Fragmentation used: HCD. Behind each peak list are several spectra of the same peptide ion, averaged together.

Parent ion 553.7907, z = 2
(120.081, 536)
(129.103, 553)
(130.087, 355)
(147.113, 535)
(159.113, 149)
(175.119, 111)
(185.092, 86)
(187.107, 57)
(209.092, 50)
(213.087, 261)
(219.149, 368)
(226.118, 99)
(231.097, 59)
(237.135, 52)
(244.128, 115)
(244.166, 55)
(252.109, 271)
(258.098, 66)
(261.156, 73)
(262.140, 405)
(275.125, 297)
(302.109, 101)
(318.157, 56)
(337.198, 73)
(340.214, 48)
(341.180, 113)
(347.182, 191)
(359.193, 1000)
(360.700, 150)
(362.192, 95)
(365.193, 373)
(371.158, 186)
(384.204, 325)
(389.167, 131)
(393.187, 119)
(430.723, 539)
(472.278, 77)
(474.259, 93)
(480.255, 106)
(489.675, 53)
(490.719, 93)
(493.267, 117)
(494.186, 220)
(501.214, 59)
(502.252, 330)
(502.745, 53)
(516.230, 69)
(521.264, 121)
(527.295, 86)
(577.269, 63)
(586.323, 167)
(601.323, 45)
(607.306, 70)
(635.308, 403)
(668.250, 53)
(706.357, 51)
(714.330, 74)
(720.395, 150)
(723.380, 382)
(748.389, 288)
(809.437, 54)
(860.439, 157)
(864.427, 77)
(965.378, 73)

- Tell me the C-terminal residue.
  Lysine, i.e. K.

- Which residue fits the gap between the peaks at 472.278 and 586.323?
  The difference is 114.045, which corresponds to asparagine (N), residue mass 114.043.

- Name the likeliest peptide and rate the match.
  FVHHNIPDK [99%]

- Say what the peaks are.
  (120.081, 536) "Imm-F"
(129.103, 553) "y1-H2O"
(130.087, 355) "y1-NH3"
(147.113, 535) "y1"
(159.113, 149) "unassigned"
(175.119, 111) "unassigned"
(185.092, 86) "int PD-CO"
(187.107, 57) "unassigned"
(209.092, 50) "unassigned"
(213.087, 261) "int PD"
(219.149, 368) "a2"
(226.118, 99) "unassigned"
(231.097, 59) "unassigned"
(237.135, 52) "int VH"
(244.128, 115) "y2-H2O"
(244.166, 55) "unassigned"
(252.109, 271) "int HN"
(258.098, 66) "unassigned"
(261.156, 73) "unassigned"
(262.140, 405) "y2"
(275.125, 297) "int HH"
(302.109, 101) "unassigned"
(318.157, 56) "b5(2+)"
(337.198, 73) "unassigned"
(340.214, 48) "unassigned"
(341.180, 113) "y3-H2O"
(347.182, 191) "unassigned"
(359.193, 1000) "y3"
(360.700, 150) "unassigned"
(362.192, 95) "y6(2+)"
(365.193, 373) "int HNI"
(371.158, 186) "unassigned"
(384.204, 325) "b3"
(389.167, 131) "int HHN"
(393.187, 119) "unassigned"
(430.723, 539) "y7(2+)"
(472.278, 77) "y4"
(474.259, 93) "unassigned"
(480.255, 106) "y8(2+)"
(489.675, 53) "unassigned"
(490.719, 93) "unassigned"
(493.267, 117) "a4"
(494.186, 220) "unassigned"
(501.214, 59) "unassigned"
(502.252, 330) "int HHNI"
(502.745, 53) "unassigned"
(516.230, 69) "unassigned"
(521.264, 121) "b4"
(527.295, 86) "unassigned"
(577.269, 63) "unassigned"
(586.323, 167) "y5"
(601.323, 45) "unassigned"
(607.306, 70) "a5"
(635.308, 403) "b5"
(668.250, 53) "unassigned"
(706.357, 51) "y6-NH3"
(714.330, 74) "unassigned"
(720.395, 150) "a6"
(723.380, 382) "y6"
(748.389, 288) "b6"
(809.437, 54) "unassigned"
(860.439, 157) "y7"
(864.427, 77) "unassigned"
(965.378, 73) "unassigned"

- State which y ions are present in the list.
  y1, y2, y3, y4, y5, y6, y7 and y8.

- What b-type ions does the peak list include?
  b3, b4, b5 and b6.

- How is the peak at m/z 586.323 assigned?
  The peak at m/z 586.323 comes from y5, that is, the last 5 residues (NIPDK), charge 1+.

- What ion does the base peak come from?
  m/z 359.193 is y3: the last 3 residues (PDK), charge 1+.